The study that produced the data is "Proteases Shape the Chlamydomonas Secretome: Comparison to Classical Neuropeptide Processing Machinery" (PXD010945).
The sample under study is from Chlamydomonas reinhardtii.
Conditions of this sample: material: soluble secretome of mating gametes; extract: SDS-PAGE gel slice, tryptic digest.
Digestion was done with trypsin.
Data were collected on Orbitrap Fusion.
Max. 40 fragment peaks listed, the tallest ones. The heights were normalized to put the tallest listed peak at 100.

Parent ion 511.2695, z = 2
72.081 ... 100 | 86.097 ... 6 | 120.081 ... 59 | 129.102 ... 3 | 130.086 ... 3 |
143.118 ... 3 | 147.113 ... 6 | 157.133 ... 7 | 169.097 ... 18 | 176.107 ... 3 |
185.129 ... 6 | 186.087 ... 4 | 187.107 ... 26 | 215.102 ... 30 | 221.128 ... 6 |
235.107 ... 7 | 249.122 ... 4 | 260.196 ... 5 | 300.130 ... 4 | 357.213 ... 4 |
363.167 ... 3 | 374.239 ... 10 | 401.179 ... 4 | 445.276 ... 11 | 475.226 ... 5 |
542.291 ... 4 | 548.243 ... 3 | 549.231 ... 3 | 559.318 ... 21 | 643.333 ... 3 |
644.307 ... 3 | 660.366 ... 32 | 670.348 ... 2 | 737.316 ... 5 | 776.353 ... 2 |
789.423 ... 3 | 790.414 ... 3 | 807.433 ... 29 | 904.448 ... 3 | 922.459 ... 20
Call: VDFTNANLK
Reliability: confident, 99%
Modified residues: none
Elemental formula: C45H72N12O15
Theoretical neutral mass: 1020.5240 Da
Share of listed intensity explained: 86%
Backbone bonds with an ion: 8 of 8
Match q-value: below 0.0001
Source protein: Thylakoid lumenal 17.4 kDa protein, chloroplastic (CHLRE_09g404000v5, A0A2K3DCL9)
Organism: Chlamydomonas reinhardtii
Measured neutral mass: 1020.524 Da
Order not shown by the fragments: none
Peak identities: y1 +K 147.113 | y2 +L 260.196 | y3 +N 374.239 | y4 +A 445.276 | y5 +N 559.318 | y6 +T 660.366 | y7 +F 807.433 | y8 +D 922.459 | b2 +VD 215.102 | y1-H2O 129.102 | y1-NH3 130.086 | y3-NH3 357.213 | y5-NH3 542.291 | y6-NH3 643.333 | y7-H2O 789.423 | y7-NH3 790.414 | y8-H2O 904.448 | a2 187.107 | int(NA) 186.087 | int(FT-CO) 221.128 | int(FT) 249.122 | int(NAN) 300.130 | int(FTN) 363.167 | int(TNAN) 401.179 | V immonium 72.081 | L/I immonium 86.097 | F immonium 120.081